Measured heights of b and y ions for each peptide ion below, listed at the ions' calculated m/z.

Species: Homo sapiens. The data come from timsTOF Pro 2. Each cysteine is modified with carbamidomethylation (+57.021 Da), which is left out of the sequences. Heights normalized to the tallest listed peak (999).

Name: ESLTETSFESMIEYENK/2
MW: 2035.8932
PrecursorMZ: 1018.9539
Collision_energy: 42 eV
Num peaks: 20
261.156 443 y2
330.166 419 b3
390.198 155 y3
431.214 383 b4
553.262 520 y4
560.256 999 b5
661.304 383 b6
682.304 317 y5
748.336 532 b7
795.388 676 y6
895.404 150 b8
926.429 227 y7
1013.461 269 y8
1024.447 329 b9
1111.479 161 b10
1142.503 311 y9
1289.572 233 y10
1355.604 251 b12
1376.604 311 y11
1477.651 66 y12

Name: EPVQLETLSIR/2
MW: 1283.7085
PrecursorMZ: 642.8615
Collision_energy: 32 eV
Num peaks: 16
227.103 171 b2
288.203 151 y2
326.171 102 b3
375.235 218 y3
454.230 131 b4
488.319 154 y4
567.314 110 b5
589.367 461 y5
696.356 39 b6
718.409 999 y6
831.493 789 y7
910.488 59 b8
959.552 290 y8
997.520 69 b9
1058.620 39 y9
1155.673 39 y10

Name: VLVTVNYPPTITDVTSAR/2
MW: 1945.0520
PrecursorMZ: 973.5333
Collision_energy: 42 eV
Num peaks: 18
312.228 158 b3
333.188 341 y3
413.276 445 b4
512.344 317 b5
533.304 323 y5
626.387 627 b6
749.379 396 y7
789.451 999 b7
862.463 231 y8
886.503 207 b8
1060.563 61 y10
1084.604 305 b10
1157.616 896 y11
1197.688 67 b11
1320.679 603 y12
1434.722 152 y13
1533.791 238 y14
1634.838 122 y15

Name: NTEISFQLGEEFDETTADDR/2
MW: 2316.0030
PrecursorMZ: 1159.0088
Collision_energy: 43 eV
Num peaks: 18
216.098 999 b2
345.140 617 b3
405.173 793 y3
458.225 999 b4
545.257 838 b5
577.258 720 y5
678.305 984 y6
692.325 705 b6
807.348 455 y7
820.384 955 b7
933.468 353 b8
990.489 382 b9
1069.443 353 y9
1119.532 558 b10
1198.486 808 y10
1384.550 294 y12
1497.634 691 y13
1639.712 617 b14

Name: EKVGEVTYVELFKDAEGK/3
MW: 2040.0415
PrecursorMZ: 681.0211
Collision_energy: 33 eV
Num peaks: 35
258.145 173 b2
324.172 220 y6(2+)
333.177 27 y3
357.213 277 b3
397.706 187 y7(2+)
404.214 129 y4
454.248 431 y8(2+)
518.769 184 y9(2+)
519.241 220 y5
543.277 167 b5
568.303 291 y10(2+)
624.330 154 b11(2+)
642.346 209 b6
647.336 162 y6
649.835 170 y11(2+)
700.359 135 y12(2+)
743.393 112 b7
749.893 233 y13(2+)
794.404 491 y7
814.414 167 y14(2+)
819.425 71 b14(2+)
842.925 999 y15(2+)
854.943 189 b15(2+)
892.459 445 y16(2+)
906.457 137 b8
907.488 132 y8
919.465 115 b16(2+)
947.975 132 b17(2+)
1005.525 55 b9
1036.531 214 y9
1134.568 69 b10
1135.599 143 y10
1298.663 115 y11
1399.710 123 y12
1498.779 135 y13

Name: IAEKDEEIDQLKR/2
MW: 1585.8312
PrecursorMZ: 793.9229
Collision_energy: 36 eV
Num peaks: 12
442.266 484 b4
544.357 406 y4
557.293 812 b5
659.383 812 y5
686.336 796 b6
815.378 780 b7
901.510 375 y7
928.462 734 b8
1030.553 999 y8
1043.489 687 b9
1145.580 359 y9
1273.675 546 y10

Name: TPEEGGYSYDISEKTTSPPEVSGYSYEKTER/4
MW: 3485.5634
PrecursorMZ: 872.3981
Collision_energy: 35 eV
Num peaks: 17
328.150 495 b3
456.725 695 y7(2+)
457.193 408 b4
610.283 460 y10(2+)
662.347 556 y5
772.865 365 y13(2+)
821.391 573 y14(2+)
825.410 104 y6
829.365 521 b15(2+)
879.889 539 b16(2+)
915.431 261 y16(2+)
923.405 374 b17(2+)
965.955 565 y17(2+)
1075.505 999 y8
1084.979 686 b20(2+)
1099.422 348 b10
1219.559 321 y10